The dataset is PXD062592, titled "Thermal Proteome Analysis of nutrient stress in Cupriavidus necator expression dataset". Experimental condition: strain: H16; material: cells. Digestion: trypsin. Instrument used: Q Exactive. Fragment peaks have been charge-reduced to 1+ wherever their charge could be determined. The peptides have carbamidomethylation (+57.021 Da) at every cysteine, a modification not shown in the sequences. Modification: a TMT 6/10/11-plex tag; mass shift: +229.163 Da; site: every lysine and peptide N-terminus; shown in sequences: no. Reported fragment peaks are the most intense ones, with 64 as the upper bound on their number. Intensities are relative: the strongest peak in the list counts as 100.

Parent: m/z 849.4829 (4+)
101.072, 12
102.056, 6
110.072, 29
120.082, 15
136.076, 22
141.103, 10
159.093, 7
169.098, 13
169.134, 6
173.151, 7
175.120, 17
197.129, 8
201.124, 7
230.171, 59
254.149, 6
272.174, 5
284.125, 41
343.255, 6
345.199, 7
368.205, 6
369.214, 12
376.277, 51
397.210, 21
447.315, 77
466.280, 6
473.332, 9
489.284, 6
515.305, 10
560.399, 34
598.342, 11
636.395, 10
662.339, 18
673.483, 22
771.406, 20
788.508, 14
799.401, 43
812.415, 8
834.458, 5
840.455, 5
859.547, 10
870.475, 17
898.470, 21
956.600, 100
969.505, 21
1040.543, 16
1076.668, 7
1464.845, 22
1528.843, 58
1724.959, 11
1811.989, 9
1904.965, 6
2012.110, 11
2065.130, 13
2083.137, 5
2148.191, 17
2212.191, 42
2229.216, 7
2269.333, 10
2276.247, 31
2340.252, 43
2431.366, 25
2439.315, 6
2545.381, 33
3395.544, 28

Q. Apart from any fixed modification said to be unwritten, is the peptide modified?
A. Yes, it is modified: oxidation on M4.

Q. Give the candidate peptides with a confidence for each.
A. {"DVAM[Oxidation]HVAAMKPVSLSAEQVPADLIAK": "99%"}

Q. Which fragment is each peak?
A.
- 101.072: imm. Q
- 102.056: imm. E
- 110.072: imm. H
- 141.103: internal-PA-CO
- 169.098: internal-PA
- 169.134: internal-PV-CO
- 197.129: internal-PV
- 201.124: internal-SL
- 230.171: cleaved tag
- 284.125: internal-PAD
- 345.199: b1
- 376.277: y1
- 397.210: internal-PADL
- 447.315: y2
- 515.305: b3
- 560.399: y3
- 598.342: b4-CH4SO
- 662.339: b4
- 673.483: y4
- 771.406: a5
- 788.508: y5
- 799.401: b5
- 859.547: y6
- 870.475: a6
- 898.470: b6
- 956.600: y7
- 969.505: b7
- 1040.543: b8
- 1464.845: b10-CH4SO
- 1528.843: b10
- 1724.959: b12
- 1811.989: b13
- 2012.110: b15
- 2065.130: b16-H2O
- 2083.137: b16
- 2148.191: b17-CH4SO
- 2212.191: b17
- 2276.247: b18-CH4SO
- 2340.252: b18
- 2439.315: b19

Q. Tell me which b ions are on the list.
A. b1, b3, b4, b5, b6, b7, b8, b10, b12, b13, b15, b16, b17, b18 and b19.

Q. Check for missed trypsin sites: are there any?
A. None present.

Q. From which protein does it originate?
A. Elongation factor Ts (tsf, Q0KA17), residues 174 to 199.